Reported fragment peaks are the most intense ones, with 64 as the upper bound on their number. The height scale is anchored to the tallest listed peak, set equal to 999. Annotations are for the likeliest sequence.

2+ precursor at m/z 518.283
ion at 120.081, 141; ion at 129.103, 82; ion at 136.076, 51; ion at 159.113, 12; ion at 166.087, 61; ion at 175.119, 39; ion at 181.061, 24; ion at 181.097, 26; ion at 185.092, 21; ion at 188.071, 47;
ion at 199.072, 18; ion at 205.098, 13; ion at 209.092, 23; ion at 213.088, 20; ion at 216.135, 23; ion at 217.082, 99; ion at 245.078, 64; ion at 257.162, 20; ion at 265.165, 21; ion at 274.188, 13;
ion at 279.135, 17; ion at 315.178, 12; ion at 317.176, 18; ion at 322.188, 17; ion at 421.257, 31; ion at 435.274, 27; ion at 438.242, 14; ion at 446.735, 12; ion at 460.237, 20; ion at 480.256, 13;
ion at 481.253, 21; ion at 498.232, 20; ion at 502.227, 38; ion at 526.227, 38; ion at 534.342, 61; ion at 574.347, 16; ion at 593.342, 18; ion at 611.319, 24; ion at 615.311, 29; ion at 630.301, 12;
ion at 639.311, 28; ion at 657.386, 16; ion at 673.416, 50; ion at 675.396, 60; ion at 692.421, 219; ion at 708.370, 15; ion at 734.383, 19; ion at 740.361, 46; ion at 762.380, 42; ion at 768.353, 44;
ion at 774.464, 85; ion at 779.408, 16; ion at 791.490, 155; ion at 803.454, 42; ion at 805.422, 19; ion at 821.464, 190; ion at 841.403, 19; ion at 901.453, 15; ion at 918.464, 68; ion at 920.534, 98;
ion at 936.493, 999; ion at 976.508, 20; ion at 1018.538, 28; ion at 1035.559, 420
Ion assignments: 274.188 y2 +RV; 421.257 y3 +F; 534.342 y4 +I; 791.490 y6 +TR; 920.534 y7 +E; 245.078 b2 +DE; 502.227 b4 +TR; 615.311 b5 +I; 762.380 b6 +F; 257.162 y2-17; 673.416 y5-17; 774.464 y6-17; 901.453 b7-17; 217.082 a2; 734.383 a6; 1035.559 precursor; 120.081 imm(F)
Candidates:
* DETRIFRV, 99%
PTMs: none | Calculated mass: 1034.5509 Da | Intensity explained: 35% | Bonds covered: 5 of 7 | Protein: Mitogen-activated protein kinase kinase kinase kinase 2 (MAP4K2, Q12851) | Species: Homo sapiens | Observed mass: 1034.551 Da | Stretches of unproven order: T3-R4, R7-V8

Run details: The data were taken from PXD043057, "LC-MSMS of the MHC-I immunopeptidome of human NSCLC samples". Derived from Homo sapiens. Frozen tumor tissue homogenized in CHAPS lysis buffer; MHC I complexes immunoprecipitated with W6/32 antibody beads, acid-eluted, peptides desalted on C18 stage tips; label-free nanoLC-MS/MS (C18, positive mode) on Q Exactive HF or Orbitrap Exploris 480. Conditions of this sample: material: lung tumor tissue; clinical group: non-small cell lung carcinoma; extract: MHC class I immunoprecipitation (W6/32), eluted peptides. No enzymatic digestion preceded the measurement of these peptides.